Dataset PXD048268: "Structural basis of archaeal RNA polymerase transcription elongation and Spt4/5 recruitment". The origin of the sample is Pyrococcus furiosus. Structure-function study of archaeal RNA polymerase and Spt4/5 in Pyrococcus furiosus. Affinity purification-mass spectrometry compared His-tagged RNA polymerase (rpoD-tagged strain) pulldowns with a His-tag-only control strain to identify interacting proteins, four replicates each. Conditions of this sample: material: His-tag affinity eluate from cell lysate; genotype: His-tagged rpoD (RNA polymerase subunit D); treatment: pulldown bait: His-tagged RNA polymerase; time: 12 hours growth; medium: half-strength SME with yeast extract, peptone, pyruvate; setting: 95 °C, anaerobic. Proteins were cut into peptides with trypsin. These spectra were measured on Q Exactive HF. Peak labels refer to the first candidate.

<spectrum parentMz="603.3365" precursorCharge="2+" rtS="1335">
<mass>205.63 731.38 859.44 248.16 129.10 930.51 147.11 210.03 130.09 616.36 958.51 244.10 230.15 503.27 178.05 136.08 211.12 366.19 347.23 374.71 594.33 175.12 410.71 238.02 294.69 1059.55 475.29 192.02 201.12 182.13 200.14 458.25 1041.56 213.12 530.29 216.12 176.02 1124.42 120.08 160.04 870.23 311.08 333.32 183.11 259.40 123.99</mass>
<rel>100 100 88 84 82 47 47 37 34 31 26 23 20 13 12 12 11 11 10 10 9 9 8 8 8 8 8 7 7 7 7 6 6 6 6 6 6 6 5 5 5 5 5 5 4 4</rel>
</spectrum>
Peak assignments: 120.08 imm. F, 129.10 y1-H2O, 130.09 y1-NH3, 147.11 y1, 183.11 VT-H2O internal, 201.12 VT internal, 211.12 b2-NH3, 230.15 y2-H2O, 244.10 DQ internal, 248.16 y2, 347.23 y3, 366.19 b6^2, 458.25 y4-NH3, 475.29 y4, 503.27 b4, 530.29 b9^2, 594.33 parent-H2O^2, 616.36 b5, 731.38 b6, 859.44 b7, 930.51 a8, 958.51 b8, 1041.56 b9-H2O, 1059.55 b9
Hits: {"ARQFLDQVTK": 0.99}
Calculated mass: 1204.6564 Da; Error: +1.7 ppm; Matched intensity: 71%; Measured neutral mass: 1204.658 Da